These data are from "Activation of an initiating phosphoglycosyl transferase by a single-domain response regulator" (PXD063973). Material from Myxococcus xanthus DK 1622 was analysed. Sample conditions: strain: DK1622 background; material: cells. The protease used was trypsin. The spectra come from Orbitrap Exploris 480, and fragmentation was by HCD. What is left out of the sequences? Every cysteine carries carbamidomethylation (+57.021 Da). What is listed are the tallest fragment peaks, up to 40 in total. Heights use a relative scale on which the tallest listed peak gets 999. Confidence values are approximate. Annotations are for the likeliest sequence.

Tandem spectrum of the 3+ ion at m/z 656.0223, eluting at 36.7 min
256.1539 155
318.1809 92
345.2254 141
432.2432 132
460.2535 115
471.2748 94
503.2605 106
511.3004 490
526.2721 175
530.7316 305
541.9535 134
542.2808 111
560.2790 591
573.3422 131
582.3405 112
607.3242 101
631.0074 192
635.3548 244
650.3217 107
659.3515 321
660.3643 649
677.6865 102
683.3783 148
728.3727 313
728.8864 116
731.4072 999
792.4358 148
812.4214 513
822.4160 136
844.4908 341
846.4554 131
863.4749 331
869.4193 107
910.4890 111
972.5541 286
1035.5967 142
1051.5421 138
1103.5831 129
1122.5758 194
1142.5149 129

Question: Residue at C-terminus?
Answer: R, arginine.

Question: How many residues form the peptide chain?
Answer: 20 residues in total.

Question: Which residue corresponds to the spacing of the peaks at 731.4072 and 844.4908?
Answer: The separation is 113.0836, consistent with leucine or isoleucine (L/I) at residue mass 113.0841.

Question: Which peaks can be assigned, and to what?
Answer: 345.2254 = y3 | 460.2535 = y4 | 573.3422 = y5 | 660.3643 = y6 | 731.4072 = y7 | 844.4908 = y8 | 972.5541 = y10 | 1103.5831 = y11 | 792.4358 = b8 | 863.4749 = b9 | 432.2432 = b9²⁺ | 1051.5421 = b11 | 526.2721 = b11²⁺ | 1122.5758 = b12 | 846.4554 = b9-NH3

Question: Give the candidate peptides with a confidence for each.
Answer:
* GHVQVLSAAMGALASIDAVR [99%]
Probably co-isolated: NAHSATTWSGQYVGGAEAR, 3+, precursor 654.97. Ions: 503.2605 = y5 | 560.2790 = y6 | 659.3515 = y7 | 822.4160 = y8